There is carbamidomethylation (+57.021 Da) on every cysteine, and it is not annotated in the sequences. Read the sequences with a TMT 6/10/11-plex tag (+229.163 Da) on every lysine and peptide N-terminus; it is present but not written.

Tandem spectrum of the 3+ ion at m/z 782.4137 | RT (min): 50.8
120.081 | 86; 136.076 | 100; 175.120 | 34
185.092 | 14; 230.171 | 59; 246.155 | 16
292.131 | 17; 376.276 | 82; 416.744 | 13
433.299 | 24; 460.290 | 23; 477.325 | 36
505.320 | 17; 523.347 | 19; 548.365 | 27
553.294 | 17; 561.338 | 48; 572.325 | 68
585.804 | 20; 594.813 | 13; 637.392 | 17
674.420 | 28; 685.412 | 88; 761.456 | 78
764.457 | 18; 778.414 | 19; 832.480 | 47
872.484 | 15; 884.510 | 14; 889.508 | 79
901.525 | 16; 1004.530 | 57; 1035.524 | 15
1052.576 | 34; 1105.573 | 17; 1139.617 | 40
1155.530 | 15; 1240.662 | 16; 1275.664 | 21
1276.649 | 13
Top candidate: LNDLFGDTTSYQSLTTLAR
Est. probability: 99%
Also possible: none
Calculated mass: 2344.2113 Da
Matched intensity: 71%
Bond coverage: 14 of 18
Protein's organism: Rattus norvegicus
Fragment matches: 120.081 F immonium | 136.076 Y immonium | 175.120 y1+ | 230.171 cleaved tag | 246.155 y2+ | 292.131 int(YQ) | 460.290 y4+ | 561.338 y5+ | 572.325 b3+ | 674.420 y6+ | 685.412 b4+ | 761.456 y7+ | 832.480 b5+ | 872.484 b6-NH3+ | 889.508 b6+ | 1004.530 b7+ | 1052.576 y9+ | 1105.573 b8+ | 1139.617 y10+ | 1240.662 y11+ | 1275.664 b10-H2O+ | 1276.649 b10-NH3+

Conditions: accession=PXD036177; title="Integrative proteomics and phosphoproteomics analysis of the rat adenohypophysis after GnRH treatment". The biological material was derived from Rattus norvegicus. Conditions of this sample: material: adenohypophysis; multiplexed conditions: negative control and GnRH (gonadorelin) treated. Proteolytic enzyme: trypsin. Measured on Q Exactive HF (HCD).